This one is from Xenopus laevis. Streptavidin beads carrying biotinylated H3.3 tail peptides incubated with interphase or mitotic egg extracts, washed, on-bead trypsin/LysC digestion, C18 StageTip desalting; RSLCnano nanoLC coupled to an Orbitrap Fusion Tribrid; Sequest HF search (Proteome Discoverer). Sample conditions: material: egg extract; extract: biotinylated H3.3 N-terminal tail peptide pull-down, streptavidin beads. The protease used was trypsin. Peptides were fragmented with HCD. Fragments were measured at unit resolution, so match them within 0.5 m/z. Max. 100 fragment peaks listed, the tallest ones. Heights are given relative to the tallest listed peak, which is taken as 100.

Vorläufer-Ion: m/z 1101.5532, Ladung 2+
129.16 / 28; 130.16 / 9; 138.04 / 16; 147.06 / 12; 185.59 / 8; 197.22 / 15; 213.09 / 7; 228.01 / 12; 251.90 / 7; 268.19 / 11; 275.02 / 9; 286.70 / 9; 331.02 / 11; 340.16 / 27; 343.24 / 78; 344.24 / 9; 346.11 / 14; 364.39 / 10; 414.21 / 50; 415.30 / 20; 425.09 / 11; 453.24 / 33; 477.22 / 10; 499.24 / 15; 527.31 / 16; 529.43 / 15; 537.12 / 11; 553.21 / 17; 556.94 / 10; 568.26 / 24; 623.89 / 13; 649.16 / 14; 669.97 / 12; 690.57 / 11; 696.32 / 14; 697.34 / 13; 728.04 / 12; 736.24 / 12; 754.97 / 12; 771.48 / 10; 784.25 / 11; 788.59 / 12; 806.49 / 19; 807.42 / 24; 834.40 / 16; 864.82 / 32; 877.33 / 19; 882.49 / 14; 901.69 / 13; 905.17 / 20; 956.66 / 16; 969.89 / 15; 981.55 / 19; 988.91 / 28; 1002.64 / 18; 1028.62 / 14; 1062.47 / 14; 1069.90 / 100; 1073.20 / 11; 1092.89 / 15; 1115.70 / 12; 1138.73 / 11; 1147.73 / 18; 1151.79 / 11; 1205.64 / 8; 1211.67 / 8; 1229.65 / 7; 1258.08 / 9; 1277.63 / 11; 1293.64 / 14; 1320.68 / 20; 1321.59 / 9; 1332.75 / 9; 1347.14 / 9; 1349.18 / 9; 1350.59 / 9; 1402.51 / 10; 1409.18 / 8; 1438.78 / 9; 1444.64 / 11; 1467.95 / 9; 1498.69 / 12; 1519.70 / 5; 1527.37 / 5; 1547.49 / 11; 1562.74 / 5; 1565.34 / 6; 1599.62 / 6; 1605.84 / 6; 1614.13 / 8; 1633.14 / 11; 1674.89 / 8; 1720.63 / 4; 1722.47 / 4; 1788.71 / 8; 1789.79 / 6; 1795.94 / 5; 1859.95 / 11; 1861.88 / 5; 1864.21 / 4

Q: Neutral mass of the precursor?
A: 2201.092 Da, where the mass equals 2 times (m/z − 1.00728).

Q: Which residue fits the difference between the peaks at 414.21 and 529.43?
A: The gap comes to 115.22. The residue that fits is aspartate (D), residue mass 115.03.

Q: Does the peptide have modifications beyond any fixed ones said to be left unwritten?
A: Nope.

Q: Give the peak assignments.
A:
- 147.06: y1
- 414.21: y4
- 529.43: y5
- 1320.68: y11
- 340.16: b3
- 453.24: b4
- 568.26: b5
- 696.32: b6
- 882.49: b7
- 1788.71: b14
- 129.16: y1-H2O
- 1028.62: b17++ or b8-NH3
- 1321.59: y11 isotope
- 1789.79: b14 isotope

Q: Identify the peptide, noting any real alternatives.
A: TTHIDKWYQQMLQDPAVK - 95%